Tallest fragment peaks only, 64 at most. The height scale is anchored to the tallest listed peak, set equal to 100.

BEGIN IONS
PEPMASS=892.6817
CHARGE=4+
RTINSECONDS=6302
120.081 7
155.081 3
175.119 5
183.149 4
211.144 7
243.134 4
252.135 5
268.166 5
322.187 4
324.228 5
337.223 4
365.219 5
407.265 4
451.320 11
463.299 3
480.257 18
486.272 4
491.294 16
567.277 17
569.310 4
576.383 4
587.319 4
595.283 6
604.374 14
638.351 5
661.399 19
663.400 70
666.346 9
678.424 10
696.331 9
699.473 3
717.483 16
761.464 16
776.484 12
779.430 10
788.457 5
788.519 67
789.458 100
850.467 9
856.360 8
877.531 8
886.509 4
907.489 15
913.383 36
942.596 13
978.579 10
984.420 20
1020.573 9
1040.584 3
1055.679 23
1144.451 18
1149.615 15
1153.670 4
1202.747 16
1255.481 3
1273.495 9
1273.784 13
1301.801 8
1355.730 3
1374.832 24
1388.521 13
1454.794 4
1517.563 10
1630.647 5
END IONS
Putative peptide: (tmtpro)-WIGQPPGLSDVLAGLELEDEC(cam)AGC(cam)TDGTFR
Confidence: 99%
PTMs: a TMTpro tag on the N-terminus, carbamidomethylation on C21 and carbamidomethylation on C24; Molecular formula: C148[13C]7H240N38[15N]2O52S2; Calculated monoisotopic mass: 3566.6982 Da; Error: -0.1 ppm; Bonds covered: 22 of 29; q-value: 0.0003; From protein: Ubiquitin carboxyl-terminal hydrolase CYLD (Cyld, Q66H62); Location: 487-516; Stretches of unproven order: P6-G7, S9-D10, L12-E16, G27-T28
Assignments: 175.119 is y(1); 322.187 is y(2); 480.257 is y(4); 595.283 is y(5); 696.331 is y(6); 856.360 is y(7); 913.383 is y(8); 984.420 is y(9); 1144.451 is y(10); 1273.495 is y(11); 1388.521 is y(12); 1517.563 is y(13); 1630.647 is y(14); 491.294 is b(1); 604.374 is b(2); 661.399 is b(3); 789.458 is b(4); 886.509 is b(5); 1040.584 is b(7); 1153.670 is b(8); 1355.730 is b(10); 1454.794 is b(11); 1255.481 is y(11)-H2O; 463.299 is a(1); 576.383 is a(2); 761.464 is a(4); 155.081 is int PG; 243.134 is int LE; 252.135 is int PPG; 268.166 is int PGL; 365.219 is int PPGL; 567.277 is int PPGLSD; 120.081 is F immonium
Likely also present: (tmtpro)-VVTIAPGLFATPLLTTLPDK(tmtpro) (3+), giving 451.320 is y(1); 663.400 is y(3); 717.483 is b(4); 776.484 is y(4); 788.519 is b(5); 877.531 is y(5); 942.596 is b(7); 978.579 is y(6); 1055.679 is b(8); 1202.747 is b(9); 1273.784 is b(10); 1301.801 is y(9); 1374.832 is b(11)

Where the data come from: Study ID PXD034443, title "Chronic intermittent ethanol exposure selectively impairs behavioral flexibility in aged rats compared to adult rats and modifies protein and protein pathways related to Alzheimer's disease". The sample was prepared from Rattus norvegicus. The sample: material: hippocampus; time: aged (70 weeks old at start); tmt mix: ethanol gavage and water gavage rats; fraction: 2. Digested with trypsin. Measured on Q Exactive HF.